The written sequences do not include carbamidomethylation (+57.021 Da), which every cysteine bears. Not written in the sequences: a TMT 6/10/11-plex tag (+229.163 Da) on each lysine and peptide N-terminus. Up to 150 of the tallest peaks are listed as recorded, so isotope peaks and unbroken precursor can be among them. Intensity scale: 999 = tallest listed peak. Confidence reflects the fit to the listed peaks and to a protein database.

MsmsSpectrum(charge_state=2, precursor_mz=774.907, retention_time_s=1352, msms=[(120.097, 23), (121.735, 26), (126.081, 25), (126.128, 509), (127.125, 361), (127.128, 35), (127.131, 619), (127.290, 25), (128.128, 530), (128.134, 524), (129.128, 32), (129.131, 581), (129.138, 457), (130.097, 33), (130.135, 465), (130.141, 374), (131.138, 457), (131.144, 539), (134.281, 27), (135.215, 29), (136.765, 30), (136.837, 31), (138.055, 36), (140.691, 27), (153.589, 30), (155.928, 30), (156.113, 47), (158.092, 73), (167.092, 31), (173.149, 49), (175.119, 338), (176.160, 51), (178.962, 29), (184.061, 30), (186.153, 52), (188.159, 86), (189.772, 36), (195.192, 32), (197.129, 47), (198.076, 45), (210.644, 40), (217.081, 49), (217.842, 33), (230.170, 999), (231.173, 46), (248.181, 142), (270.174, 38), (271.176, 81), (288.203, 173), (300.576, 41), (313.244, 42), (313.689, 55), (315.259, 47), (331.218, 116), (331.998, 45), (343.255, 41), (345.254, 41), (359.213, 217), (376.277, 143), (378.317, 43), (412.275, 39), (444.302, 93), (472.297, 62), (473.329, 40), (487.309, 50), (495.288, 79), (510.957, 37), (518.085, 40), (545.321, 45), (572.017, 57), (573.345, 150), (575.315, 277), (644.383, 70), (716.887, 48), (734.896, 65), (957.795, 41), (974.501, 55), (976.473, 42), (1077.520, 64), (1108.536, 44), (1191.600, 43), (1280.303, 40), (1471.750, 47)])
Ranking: {"EITAQSDASEIR": 0.99}
PTMs: only the fixed ones; Chemical formula: C61[13C]4H110N17[15N]O25; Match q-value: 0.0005; Taxon: Rattus norvegicus; Measured neutral mass: 1547.799 Da; Residues the ladder does not order: Q5-D7, A8-E10
Peak annotations:
126.128 → tag reporter
127.125 → tag reporter
127.128 → tag reporter
127.131 → tag reporter
128.128 → tag reporter
128.134 → tag reporter
129.128 → tag reporter
129.131 → tag reporter
129.138 → tag reporter
130.135 → tag reporter
130.141 → tag reporter
131.138 → tag reporter
131.144 → tag reporter
158.092 → y1-NH3
175.119 → y1
230.170 → cleaved tag
231.173 → cleaved tag iso1
271.176 → y2-NH3
288.203 → y2
331.218 → a1
359.213 → b1
444.302 → a2
472.297 → b2
573.345 → b3
575.315 → y5
644.383 → b4
974.501 → b7
976.473 → y9
1077.520 → y10

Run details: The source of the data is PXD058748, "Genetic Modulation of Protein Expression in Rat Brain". Species of origin: Rattus norvegicus. Sample conditions: material: whole brain. The peptides come from proteins digested with trypsin. The measurements used Orbitrap Fusion as the mass spectrometer and HCD for fragmentation.